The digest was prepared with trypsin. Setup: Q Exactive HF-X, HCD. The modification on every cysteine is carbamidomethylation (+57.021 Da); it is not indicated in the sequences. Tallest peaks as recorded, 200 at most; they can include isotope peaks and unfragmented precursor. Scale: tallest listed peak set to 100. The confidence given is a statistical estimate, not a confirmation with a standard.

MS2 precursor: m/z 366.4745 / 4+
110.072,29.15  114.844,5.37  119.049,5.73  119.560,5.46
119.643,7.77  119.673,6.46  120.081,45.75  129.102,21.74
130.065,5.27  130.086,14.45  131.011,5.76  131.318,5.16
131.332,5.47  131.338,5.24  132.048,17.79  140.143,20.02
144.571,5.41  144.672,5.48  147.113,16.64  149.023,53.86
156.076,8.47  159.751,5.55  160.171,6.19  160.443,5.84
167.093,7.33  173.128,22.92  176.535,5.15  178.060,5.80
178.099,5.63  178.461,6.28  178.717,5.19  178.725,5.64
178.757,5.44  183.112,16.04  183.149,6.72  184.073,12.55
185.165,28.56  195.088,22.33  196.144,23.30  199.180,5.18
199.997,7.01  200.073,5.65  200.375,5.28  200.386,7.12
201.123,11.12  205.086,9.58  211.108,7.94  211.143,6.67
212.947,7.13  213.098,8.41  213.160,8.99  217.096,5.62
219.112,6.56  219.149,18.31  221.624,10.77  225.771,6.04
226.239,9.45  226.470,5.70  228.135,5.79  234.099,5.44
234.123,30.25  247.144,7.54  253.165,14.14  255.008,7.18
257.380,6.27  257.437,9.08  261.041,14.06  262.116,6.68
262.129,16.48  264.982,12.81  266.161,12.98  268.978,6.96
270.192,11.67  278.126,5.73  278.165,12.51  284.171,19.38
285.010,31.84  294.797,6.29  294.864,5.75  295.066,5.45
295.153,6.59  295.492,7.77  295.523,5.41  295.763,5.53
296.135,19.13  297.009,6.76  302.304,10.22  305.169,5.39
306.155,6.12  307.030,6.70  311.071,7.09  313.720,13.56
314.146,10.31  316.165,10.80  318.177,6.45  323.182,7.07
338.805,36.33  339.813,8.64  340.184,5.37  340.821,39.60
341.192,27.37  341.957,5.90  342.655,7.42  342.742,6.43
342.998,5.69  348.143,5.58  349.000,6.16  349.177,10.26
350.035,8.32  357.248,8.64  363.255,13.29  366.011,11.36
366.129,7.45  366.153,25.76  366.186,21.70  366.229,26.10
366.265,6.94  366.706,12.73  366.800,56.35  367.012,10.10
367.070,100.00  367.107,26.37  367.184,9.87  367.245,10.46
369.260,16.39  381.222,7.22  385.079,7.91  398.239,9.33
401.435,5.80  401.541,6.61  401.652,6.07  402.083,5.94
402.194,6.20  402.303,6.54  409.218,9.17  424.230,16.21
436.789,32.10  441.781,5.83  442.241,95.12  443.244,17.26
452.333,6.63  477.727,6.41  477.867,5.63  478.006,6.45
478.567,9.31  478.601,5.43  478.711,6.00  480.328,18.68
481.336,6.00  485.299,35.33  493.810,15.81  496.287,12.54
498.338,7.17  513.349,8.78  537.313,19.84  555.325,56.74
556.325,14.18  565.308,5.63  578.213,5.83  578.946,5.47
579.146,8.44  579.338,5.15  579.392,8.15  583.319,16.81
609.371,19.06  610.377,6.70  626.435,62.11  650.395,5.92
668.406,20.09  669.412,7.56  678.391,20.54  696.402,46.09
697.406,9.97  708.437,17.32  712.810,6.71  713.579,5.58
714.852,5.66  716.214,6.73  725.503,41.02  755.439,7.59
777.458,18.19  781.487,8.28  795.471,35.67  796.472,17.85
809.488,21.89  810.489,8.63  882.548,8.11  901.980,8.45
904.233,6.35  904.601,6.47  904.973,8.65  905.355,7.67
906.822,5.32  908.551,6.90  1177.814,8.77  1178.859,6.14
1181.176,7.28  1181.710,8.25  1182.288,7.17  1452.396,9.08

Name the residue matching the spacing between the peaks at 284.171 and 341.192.
Taking the difference yields 57.021, in agreement with glycine (G), residue mass 57.021.

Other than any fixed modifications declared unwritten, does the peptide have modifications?
None to report.

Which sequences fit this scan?
1. VIRPLESLLTGHK | 99%

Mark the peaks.
imm. H 110.072
y(1)-H2O+ 129.102
y(1)-NH3+ 130.086
y(1)+ 147.113
a(2)+ 185.165
b(2)+ 213.160
y(4)++ 221.624
y(2)-H2O+ 266.161
TGH-H2O internal 278.126
y(5)++ 278.165
y(2)+ 284.171
TGH internal 296.135
y(3)-H2O+ 323.182
PLE internal 340.184
y(3)+ 341.192
IRP internal 367.245
b(3)+ 369.260
b(7)++ 398.239
LTGH internal 409.218
y(4)-H2O+ 424.230
y(4)+ 442.241
y(4)+ 13C 443.244
IRPL internal 480.328
IRPL internal 13C 481.336
RPLE internal 496.287
y(5)-H2O+ 537.313
y(5)+ 555.325
y(5)+ 13C 556.325
b(5)+ 579.392
y(6)-H2O+ 650.395
y(6)+ 668.406
y(6)+ 13C 669.412
b(6)+ 708.437
y(7)+ 755.439
b(7)-H2O+ 777.458
b(7)+ 795.471
b(7)+ 13C 796.472
b(8)+ 908.551

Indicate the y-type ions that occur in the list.
y1, y2, y3, y4, y5, y6 and y7.

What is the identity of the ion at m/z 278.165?
The peak at m/z 278.165 is y(5)++: the last 5 residues (LTGHK), charge 2+.

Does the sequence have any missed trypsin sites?
No missed sites.

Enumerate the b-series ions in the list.
b2, b3, b5, b6, b7 and b8.